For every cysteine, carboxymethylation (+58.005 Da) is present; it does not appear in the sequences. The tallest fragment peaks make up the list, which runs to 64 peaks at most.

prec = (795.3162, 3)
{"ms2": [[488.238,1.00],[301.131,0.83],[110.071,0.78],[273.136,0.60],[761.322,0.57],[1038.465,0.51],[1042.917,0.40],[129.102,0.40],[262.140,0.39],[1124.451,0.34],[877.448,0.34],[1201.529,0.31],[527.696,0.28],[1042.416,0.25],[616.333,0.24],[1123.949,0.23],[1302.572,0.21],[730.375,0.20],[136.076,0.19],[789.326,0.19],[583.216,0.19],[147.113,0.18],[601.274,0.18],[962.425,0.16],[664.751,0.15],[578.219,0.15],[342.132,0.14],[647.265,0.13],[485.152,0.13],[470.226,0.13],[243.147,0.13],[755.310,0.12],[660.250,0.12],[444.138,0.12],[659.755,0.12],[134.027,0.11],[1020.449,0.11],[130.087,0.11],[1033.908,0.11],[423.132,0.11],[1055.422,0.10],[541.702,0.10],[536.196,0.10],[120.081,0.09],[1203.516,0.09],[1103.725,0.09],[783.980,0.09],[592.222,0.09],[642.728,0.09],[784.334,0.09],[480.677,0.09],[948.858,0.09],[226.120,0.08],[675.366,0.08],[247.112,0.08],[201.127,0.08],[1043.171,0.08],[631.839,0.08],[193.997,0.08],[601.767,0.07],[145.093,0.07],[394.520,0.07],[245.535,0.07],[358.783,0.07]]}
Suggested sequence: HYCGKCCLTYCFNKPEDK
Est. probability: 0.99
Modifications: only the fixed ones | Molecular formula: C101H146N24O35S4 | Calculated monoisotopic mass: 2382.9265 Da | Bond coverage: 13 of 17 | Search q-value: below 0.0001 | Protein's organism: Homo sapiens | Measured neutral mass: 2382.927 Da | Order not fixed by the main ion series: C3-K5, P15-E16
Fragment annotation: immonium H (110.071); immonium F (120.081); y1-18 (129.102); y1-17 (130.087); immonium Y (136.076); y1 (147.113); int NK (243.147); y2 (262.140); a2 (273.136); b2 (301.131); int PED (342.132); b3-18 (444.138); y4-18 (470.226); b7(2+) (485.152); y4 (488.238); b8(2+) (541.702); b9-18(2+) (583.216); b9(2+) (592.222); y9(2+) (601.274); y5 (616.333); b5 (647.265); b10-18(2+) (664.751); y6 (730.375); precursor-18(3+) (789.326); y7 (877.448); b14(2+) (948.858); y8-18 (1020.449); y16-17(2+) (1033.908); y8 (1038.465); y16(2+) (1042.416); y16(2+) 13C (1042.917); y17(2+) (1123.949); y17(2+) 13C (1124.451); y9 (1201.529); y10 (1302.572)

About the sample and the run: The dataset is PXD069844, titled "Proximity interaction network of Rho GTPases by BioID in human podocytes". Taxonomy: Homo sapiens. Sample details: material: immortalized podocytes, streptavidin pulldown; treatment: BioID bait Cdc42; genotype: wild type. The digest was prepared with trypsin. Acquisition was done on Orbitrap Fusion.